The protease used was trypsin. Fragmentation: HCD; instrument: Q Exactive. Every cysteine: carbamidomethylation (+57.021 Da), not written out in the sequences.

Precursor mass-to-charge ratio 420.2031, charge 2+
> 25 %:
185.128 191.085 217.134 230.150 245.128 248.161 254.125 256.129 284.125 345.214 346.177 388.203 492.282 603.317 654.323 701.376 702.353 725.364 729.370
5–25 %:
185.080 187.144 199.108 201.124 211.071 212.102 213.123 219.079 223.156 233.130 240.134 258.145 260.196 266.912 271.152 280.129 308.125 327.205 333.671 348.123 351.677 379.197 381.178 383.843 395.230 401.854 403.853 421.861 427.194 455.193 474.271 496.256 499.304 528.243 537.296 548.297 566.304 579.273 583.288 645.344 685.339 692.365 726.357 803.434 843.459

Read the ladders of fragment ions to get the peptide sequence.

For the precursor at m/z 420.2031 in charge state 2+, the neutral mass is 838.392 Da.

The y series goes from the C-terminus, and its starting value is water plus a proton (19.018):
y2 248.161: +229.143 = maybe K + T; order not shown
y3 395.230: +147.069 = F
y4 492.282: +97.052 = P
y6 692.365: +200.083 = maybe A + E; order not shown
Intact peptide (MH+) less the final y ion: 147.03 = M(+15.99)

b ions in order from the N-terminus, measured from a proton (1.007):
b2 219.079: +218.072 = maybe A + M(+15.99), or M + S; order not shown
b3 348.123: +129.044 = E

Between the cleavages of b 219.079 and y 692.365, by the precursor mass: 71.04 = A

These singly charged ions give only part of the sequence: M[Oxidation]AEPF<229.143>.

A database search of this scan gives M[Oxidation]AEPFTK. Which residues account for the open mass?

The gap of 229.143 is TK, calculated 229.143.
Whole peptide: calculated 838.389 Da, measured 838.392.

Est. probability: 0.99
Peak labels: 191.085 is a2, 219.079 is b2, 230.150 is y2-H2O, 248.161 is y2, 284.125 is b3-CH4SO, 346.177 is int(PFT), 348.123 is b3, 381.178 is b4-CH4SO, 388.203 is precursor-CH4SO++, 395.230 is y3, 474.271 is y4-H2O, 492.282 is y4, 528.243 is b5-CH4SO, 603.317 is y5-H2O, 692.365 is y6